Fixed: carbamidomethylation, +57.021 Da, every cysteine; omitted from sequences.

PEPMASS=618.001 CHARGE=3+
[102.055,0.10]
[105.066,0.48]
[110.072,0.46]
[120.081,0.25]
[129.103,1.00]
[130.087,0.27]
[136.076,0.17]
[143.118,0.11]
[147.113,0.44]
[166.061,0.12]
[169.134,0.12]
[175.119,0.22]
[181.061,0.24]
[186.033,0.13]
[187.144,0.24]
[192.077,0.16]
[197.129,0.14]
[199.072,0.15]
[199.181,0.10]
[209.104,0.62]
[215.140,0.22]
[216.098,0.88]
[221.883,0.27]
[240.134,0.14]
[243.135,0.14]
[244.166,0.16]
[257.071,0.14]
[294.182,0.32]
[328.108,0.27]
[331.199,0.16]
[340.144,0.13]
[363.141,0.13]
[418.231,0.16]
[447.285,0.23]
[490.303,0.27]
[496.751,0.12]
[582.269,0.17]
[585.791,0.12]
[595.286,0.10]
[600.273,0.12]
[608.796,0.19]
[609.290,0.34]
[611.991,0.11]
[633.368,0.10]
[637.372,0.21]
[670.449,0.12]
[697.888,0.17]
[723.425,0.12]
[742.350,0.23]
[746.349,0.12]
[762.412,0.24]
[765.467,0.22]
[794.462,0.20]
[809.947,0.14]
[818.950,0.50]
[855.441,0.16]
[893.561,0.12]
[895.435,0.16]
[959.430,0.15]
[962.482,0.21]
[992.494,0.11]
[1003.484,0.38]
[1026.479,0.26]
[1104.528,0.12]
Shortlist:
#1 SQLEEKEN[Deamidated]KKFPVFK - 0.99
PTMs: deamidation on N8
Chemical formula: C85H134N20O26
Backbone bonds with an ion: 11 of 14
Source protein: Cystatin-B (CSTB, P04080)
Observed mass: 1850.981 Da
Fragment assignments:
imm E	102.055
imm F	120.081
y1-H2O	129.103
y1-NH3	130.087
y1	147.113
y3 2+	197.129
b2-NH3	199.072
b2	216.098
y2	294.182
y7 2+	447.285
y4	490.303
p-H2O 3+	611.991
y10 2+	633.368
y5	637.372
y11 2+	697.888
y12 2+	762.412
y6	765.467
y13-H2O 2+	809.947
y13 2+	818.950
y7	893.561
b8	959.430

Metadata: Organism of origin: Homo sapiens. Conditions of this sample: material: bladder tissue; method: LC-MS/MS, Q Exactive HF. The digestion used trypsin. Ion dissociation was performed by HCD.